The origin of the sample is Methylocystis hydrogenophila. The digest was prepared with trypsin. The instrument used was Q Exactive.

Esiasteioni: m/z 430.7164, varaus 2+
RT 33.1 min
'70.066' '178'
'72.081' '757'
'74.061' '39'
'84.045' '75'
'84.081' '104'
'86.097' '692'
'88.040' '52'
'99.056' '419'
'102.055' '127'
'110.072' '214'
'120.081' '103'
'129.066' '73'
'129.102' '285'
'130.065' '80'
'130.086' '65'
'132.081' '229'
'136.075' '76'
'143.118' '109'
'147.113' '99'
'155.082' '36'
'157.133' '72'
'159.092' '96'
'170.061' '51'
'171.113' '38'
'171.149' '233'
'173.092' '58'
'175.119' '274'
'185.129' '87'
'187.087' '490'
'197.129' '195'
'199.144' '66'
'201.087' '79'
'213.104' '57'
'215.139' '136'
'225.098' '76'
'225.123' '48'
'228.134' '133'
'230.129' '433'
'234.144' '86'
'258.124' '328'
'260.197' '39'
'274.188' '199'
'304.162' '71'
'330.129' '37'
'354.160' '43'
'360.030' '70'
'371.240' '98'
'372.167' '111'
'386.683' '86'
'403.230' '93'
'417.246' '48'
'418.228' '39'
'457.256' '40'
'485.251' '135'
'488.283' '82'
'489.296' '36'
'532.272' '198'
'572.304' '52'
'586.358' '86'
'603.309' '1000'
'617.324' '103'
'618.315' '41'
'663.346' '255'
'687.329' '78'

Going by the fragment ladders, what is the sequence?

Charge 2+ and m/z 430.7164 put the neutral mass of the precursor at 859.418 Da.

y ladder from the C-terminus, baseline water + proton = 19.018:
y1 175.119: +156.101 = R
y2 274.188: +99.069 = V
y3 403.230: +129.042 = E
y4 532.272: +129.042 = E
y5 603.309: +71.037 = A
Step from the final y ion to the whole peptide (MH+): 257.12 = a gap (could be A + W, or E + Q, in either order)

Combined: [257.12 Da]AEEVR. These steps give only the mass of each gap.

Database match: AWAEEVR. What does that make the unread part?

Gap 257.12 -> AW (257.116)
Calculated mass 859.419 Da; observed 859.418 Da.

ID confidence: 95%
Annotation: y1 (175.119) | y2 (274.188) | y3 (403.230) | y4 (532.272) | y5 (603.309) | b2 (258.124) | y6-NH3++ (386.683) | a2 (230.129) | internal AEE (330.129) | imm(V) (72.081) | imm(E-H2O) (84.045) | imm(E) (102.055) | imm(W) (159.092)